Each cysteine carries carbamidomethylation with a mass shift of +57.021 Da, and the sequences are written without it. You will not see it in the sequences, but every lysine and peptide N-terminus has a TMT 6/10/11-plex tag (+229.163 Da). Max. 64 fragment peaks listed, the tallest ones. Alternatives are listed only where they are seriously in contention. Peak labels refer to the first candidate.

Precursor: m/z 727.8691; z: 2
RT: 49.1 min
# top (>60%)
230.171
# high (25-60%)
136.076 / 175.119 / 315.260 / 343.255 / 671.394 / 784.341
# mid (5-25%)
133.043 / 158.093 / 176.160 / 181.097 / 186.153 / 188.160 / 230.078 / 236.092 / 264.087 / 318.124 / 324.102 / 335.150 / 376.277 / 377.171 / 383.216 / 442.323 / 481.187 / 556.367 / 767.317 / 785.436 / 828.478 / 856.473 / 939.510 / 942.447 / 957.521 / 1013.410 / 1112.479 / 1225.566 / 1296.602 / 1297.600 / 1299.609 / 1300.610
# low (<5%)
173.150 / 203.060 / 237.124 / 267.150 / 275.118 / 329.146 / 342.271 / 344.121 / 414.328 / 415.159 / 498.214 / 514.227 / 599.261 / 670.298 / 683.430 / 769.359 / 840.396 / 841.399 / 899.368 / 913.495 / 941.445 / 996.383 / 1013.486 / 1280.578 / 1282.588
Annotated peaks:
133.043  imm. C(cam)
136.076  imm. Y
158.093  y1-17
175.119  y1
230.078  internal ND
230.171  cleaved tag
315.260  a1
318.124  y2-17
324.102  internal YC
329.146  internal VND
335.150  y2
343.255  b1
344.121  internal NDN
414.328  a2
415.159  internal NDNA
442.323  b2
481.187  y3-17
498.214  y3
556.367  b3
599.261  y4
670.298  y5
671.394  b4
767.317  y6-17
784.341  y6
785.436  b5
828.478  a6
856.473  b6
899.368  y7
939.510  b7-18
957.521  b7
996.383  y8-17
1013.410  y8
1112.479  y9
Top candidate: IVNDNATYCR (99%)
Molecular formula: C58[13C]4H100N17[15N]O20S
Calculated mass: 1453.7187 Da
Intensity explained: 71%
Bonds covered: 9 of 9
Organism: Mus musculus
Neutral mass: 1453.724 Da
Stretches of unproven order: none

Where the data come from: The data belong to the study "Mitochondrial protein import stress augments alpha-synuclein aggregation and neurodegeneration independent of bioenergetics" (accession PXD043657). Sample origin: Mus musculus. Recorded for this sample: material: spinal cord, Triton X-100 insoluble fraction; extract: 0.5% Triton X-100 insoluble fraction. Digestion protease: trypsin. Which instrument? Orbitrap Fusion Lumos.